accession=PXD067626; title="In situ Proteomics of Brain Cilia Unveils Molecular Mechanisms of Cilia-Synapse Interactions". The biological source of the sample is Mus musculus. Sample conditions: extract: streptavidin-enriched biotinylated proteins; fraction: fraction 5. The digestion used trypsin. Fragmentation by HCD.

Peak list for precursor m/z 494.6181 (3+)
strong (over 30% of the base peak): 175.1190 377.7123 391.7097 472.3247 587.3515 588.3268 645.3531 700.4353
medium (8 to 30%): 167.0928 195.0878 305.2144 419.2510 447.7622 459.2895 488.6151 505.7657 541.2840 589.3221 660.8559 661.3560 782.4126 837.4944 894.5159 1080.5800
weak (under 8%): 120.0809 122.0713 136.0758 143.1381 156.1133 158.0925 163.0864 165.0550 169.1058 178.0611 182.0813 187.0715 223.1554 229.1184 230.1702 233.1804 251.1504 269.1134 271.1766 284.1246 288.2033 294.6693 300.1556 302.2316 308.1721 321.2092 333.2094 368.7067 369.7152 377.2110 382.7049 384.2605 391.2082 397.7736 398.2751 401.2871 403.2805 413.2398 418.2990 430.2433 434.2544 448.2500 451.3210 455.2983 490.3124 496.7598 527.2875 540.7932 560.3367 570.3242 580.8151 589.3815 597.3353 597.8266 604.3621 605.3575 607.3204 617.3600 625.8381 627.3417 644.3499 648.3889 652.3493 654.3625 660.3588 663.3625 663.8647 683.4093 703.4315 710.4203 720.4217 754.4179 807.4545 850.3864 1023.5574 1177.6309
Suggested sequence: [TMTpro]-PGEGHLDALLR
Certainty: near certain
PTMs: a TMTpro tag on the N-terminus
Theoretical neutral mass: 1480.8323 Da
Error: +0.1 ppm
Bonds covered: 10 of 10
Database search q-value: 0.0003
Source protein: Puromycin-sensitive aminopeptidase (Npepps, Q11011)
Protein positions: 697-707
Fragment ions: 175.1190 (y1), 288.2033 (y2), 401.2871 (y3), 472.3247 (y4), 587.3515 (y5), 700.4353 (y6), 837.4944 (y7), 419.2510 (y7 2+), 894.5159 (y8), 447.7622 (y8 2+), 1023.5574 (y9), 1080.5800 (y10), 540.7932 (y10 2+), 459.2895 (b2), 588.3268 (b3), 645.3531 (b4), 782.4126 (b5), 391.7097 (b5 2+), 448.2500 (b6 2+), 505.7657 (b7 2+), 541.2840 (b8 2+), 597.8266 (b9 2+), 654.3625 (b10 2+), 158.0925 (y1-NH3), 271.1766 (y2-NH3), 384.2605 (y3-NH3), 455.2983 (y4-NH3), 683.4093 (y6-NH3), 570.3242 (b3-H2O), 627.3417 (b4-H2O), 382.7049 (b5-H2O 2+), 496.7598 (b7-H2O 2+), 560.3367 (a3), 617.3600 (a4), 754.4179 (a5), 488.6151 (prec-H2O 3+), 167.0928 (GH-CO internal), 187.0715 (GE internal), 195.0878 (GH internal), 223.1554 (HL-CO internal), 229.1184 (LD internal), 251.1504 (HL internal), 300.1556 (LDA internal), 308.1721 (GHL internal), 413.2398 (LDAL internal), 305.2144 (whole tag)